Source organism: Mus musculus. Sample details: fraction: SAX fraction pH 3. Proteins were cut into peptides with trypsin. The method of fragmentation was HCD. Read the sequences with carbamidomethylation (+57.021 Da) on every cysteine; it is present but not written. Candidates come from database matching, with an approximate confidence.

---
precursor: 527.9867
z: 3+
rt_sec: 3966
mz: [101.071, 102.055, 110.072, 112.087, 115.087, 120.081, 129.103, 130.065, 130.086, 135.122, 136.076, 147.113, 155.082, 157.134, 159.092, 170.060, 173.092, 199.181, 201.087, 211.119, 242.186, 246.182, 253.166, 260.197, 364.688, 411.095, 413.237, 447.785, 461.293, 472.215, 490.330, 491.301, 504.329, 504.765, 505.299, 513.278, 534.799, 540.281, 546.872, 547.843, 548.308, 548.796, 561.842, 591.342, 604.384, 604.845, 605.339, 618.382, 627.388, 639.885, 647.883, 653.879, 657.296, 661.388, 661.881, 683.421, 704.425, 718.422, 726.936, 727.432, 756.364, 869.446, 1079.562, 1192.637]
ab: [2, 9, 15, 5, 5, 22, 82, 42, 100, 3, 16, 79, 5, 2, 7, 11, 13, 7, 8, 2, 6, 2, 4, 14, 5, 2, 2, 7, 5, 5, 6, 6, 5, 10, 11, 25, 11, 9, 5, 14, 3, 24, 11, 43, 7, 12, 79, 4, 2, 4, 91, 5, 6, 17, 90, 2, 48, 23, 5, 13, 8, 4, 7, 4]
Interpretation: AEDRANVLRALLLK
Estimated probability: 0.99
Not ruled out: n/a
PTMs: none
Chemical formula: C69H124N22O20
Theoretical neutral mass: 1580.9362 Da
Precursor error: +1.3 ppm
Backbone bonds with an ion: 10 of 13
Source protein: Anion exchange protein 2 (Slc4a2, P13808)
Residues whose order the peaks leave open: A1-E2, D3-R4, A5-N6
Annotation:
130.086 y1-NH3
661.881 b12++
129.103 y1-H2O
605.339 b11++
147.113 y1
513.278 b9++
548.796 b10++
718.422 b13++
260.197 y2
173.092 a2
504.765 b9-NH3++
540.281 b10-NH3++
102.055 immonium E
201.087 b2
756.364 b7
1079.562 b10-NH3
657.296 b6
242.186 y2-H2O
472.215 b4
461.293 y12+++
112.087 immonium R-NH3
1192.637 b11-NH3
869.446 b8